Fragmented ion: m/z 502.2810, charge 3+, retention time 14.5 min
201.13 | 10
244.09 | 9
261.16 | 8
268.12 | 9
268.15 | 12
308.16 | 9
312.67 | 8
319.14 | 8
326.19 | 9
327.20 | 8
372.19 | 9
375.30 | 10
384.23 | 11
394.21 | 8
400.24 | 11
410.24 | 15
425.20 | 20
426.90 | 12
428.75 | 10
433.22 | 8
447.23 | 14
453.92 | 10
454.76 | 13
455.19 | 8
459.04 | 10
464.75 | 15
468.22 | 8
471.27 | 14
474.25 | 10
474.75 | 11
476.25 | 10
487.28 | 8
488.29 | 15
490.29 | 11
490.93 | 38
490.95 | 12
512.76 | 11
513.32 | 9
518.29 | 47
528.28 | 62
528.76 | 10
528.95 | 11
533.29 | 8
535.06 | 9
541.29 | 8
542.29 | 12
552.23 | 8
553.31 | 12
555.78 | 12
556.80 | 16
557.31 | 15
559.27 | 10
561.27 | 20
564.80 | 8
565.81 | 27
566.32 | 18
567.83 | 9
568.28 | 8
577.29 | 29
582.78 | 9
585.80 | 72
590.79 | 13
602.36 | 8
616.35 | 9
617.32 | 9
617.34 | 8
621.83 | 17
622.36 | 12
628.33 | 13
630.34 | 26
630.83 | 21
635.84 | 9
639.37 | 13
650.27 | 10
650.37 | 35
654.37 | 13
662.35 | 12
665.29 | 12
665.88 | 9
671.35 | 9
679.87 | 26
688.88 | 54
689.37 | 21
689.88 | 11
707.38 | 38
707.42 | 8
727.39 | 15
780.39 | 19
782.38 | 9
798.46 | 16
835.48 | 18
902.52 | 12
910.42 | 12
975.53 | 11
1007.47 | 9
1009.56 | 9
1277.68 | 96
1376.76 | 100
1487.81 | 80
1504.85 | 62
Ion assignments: 1376.76 = y(13), 1277.68 = y(12), 1504.85 = precursor, 688.88 = y(13)^2, 707.38 = y(7), 650.37 = y(6), 565.81 = y(11)^2, 679.87 = b(13)^2, 630.34 = y(12)-18^2, 630.83 = y(12)-17^2, 689.37 = y(7)-18, 835.48 = y(8), 556.80 = y(11)-18^2, 553.31 = y(5), 268.15 = y(5)-18^2, 384.23 = int. TKGP, 975.53 = y(10)-18
Assignment: KVFHGTKGPTFGTK
Chance of being right: 99%
Other candidates: none in contention
PTMs: none; Formula: C70H109N19O18; Precursor mass error: +0.9 ppm; Explained intensity: 33%; Cleavages seen: 8 of 13; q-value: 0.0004; Order not fixed by the main ion series: H4-T6, T10-T13

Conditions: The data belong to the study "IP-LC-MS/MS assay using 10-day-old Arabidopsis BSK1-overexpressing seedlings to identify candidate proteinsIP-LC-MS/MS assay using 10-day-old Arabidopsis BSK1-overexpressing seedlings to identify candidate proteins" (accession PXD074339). The origin of the sample is Arabidopsis thaliana. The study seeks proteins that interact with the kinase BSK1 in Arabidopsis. The sample: material: seedlings; time: 10 days; extract: anti-GFP immunoprecipitation. The peptides come from proteins digested with trypsin. The fragmentation method was CID, and the measurements were made on timsTOF Pro.